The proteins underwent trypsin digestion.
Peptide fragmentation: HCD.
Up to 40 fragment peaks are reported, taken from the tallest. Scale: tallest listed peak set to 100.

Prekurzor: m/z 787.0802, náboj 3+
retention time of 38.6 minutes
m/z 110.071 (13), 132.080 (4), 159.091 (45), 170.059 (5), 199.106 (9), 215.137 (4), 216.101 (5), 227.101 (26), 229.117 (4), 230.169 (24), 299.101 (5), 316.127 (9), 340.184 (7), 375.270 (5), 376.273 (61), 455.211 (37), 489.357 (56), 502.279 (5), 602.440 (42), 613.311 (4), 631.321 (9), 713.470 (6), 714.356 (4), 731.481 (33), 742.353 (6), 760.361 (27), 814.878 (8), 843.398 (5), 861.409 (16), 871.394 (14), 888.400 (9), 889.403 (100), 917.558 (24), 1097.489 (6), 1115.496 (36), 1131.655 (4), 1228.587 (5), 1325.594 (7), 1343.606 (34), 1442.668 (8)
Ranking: no reliable match
Measured neutral mass: 2358.219 Da